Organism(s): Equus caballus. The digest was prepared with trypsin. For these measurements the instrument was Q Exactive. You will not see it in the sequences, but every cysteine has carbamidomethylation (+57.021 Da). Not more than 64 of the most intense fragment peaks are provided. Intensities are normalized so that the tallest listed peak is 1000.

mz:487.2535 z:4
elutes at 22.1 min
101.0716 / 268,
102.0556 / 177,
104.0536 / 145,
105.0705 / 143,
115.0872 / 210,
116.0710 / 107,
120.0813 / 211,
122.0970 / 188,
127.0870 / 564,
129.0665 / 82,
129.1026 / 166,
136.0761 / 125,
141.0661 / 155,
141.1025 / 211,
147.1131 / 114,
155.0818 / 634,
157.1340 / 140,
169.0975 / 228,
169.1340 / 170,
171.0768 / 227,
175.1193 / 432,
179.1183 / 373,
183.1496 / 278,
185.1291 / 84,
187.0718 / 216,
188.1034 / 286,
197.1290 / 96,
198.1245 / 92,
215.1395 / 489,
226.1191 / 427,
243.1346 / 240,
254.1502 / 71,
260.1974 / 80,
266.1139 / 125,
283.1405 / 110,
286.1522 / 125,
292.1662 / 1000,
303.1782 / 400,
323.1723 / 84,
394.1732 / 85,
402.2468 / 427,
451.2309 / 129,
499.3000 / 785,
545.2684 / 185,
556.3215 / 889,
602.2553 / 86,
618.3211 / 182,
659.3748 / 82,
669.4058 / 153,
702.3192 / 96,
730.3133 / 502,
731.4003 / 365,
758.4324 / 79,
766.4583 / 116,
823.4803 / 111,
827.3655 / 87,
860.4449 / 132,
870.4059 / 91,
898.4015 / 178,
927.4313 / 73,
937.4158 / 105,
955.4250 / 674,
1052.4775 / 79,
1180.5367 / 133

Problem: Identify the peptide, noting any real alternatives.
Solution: SGDRGEAGPAGPAGPIGPVGAR, probability 99%

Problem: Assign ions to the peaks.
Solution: 175.1193: y1, 303.1782: y3, 402.2468: y4, 499.3000: y5, 556.3215: y6, 669.4058: y7, 766.4583: y8, 823.4803: y9, 602.2553: b6, 730.3133: b8, 827.3655: b9, 898.4015: b10, 955.4250: b11, 1052.4775: b12, 1180.5367: b14, 286.1522: y3-NH3, 937.4158: b11-H2O, 702.3192: a8, 870.4059: a10, 927.4313: a11, 226.1191: internal AGP, 254.1502: internal GPV, 283.1405: internal GPAG, 323.1723: internal PAGP, 451.2309: internal PAGPAG, 102.0556: immonium E

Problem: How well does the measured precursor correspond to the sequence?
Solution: The m/z should be 487.2514 in theory, so the error is +4.3 ppm.

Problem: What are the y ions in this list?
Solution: y1, y3, y4, y5, y6, y7, y8 and y9.